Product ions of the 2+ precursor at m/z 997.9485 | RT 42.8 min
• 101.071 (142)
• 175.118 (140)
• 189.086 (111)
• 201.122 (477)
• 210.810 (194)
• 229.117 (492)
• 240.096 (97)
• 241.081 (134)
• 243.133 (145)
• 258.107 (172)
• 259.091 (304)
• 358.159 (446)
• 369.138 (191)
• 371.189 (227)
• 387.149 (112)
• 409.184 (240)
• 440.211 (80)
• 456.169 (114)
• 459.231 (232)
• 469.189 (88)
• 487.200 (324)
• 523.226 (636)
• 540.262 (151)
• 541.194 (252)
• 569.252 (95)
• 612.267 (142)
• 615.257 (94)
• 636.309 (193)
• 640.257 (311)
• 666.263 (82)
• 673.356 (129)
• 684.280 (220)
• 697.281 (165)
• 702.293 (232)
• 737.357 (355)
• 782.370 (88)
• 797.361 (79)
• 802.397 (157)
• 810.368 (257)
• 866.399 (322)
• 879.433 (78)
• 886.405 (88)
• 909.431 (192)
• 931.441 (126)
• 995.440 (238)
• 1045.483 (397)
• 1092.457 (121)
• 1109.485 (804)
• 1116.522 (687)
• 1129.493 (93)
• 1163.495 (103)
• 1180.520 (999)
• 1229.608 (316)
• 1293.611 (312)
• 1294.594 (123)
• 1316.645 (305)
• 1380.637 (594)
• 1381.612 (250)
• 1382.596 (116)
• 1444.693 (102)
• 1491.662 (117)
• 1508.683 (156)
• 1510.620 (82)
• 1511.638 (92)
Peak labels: 101.071 (imm(Q)); 175.118 (y(1)); 201.122 (a(2)); 229.117 (b(2)); 240.096 (int(EQ-H2O)); 241.081 (int(EE-H2O)); 243.133 (int(LE)); 258.107 (int(EQ)); 259.091 (int(EE)); 358.159 (b(3)); 369.138 (int(EEQ-H2O)); 387.149 (int(EEQ)); 409.184 (y(3)); 459.231 (y(4)-CH4SO); 469.189 (b(4)-H2O); 487.200 (b(4)); 523.226 (y(4)); 615.257 (b(5)); 636.309 (y(5)); 673.356 (y(6)-CH4SO); 684.280 (b(6)-H2O); 702.293 (b(6)); 737.357 (y(6)); 797.361 (b(7)-H2O); 802.397 (y(7)-CH4SO); 810.368 (y(14)-H2O++); 866.399 (y(7)); 886.405 (b(8)); 931.441 (y(8)-CH4SO); 995.440 (y(8)); 1045.483 (y(9)-CH4SO); 1092.457 (y(9)-NH3); 1109.485 (y(9)); 1116.522 (y(10)-CH4SO); 1129.493 (b(10)); 1163.495 (y(10)-NH3); 1180.520 (y(10)); 1229.608 (y(11)-CH4SO); 1293.611 (y(11)); 1316.645 (y(12)-CH4SO); 1380.637 (y(12)); 1444.693 (y(13)-CH4SO); 1491.662 (y(13)-NH3); 1508.683 (y(13))
Candidates:
#1 DLEEQSLANEETINSM[+15.9949]R | near certain
Molecular formula: C79H131N23O35S
Theoretical neutral mass: 1993.8899 Da
Error: -3.7 ppm
Matched intensity: 80%
Backbone bonds with an ion: 14 of 16
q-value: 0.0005
Order taken from the database: D1-L2, S15-M16

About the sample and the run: The sample was prepared from Actinia fragacea. The sample: extract: SDT buffer protein extract, trypsin digest. The peptides come from proteins digested with trypsin. Fragmentation: HCD; instrument: Q Exactive HF.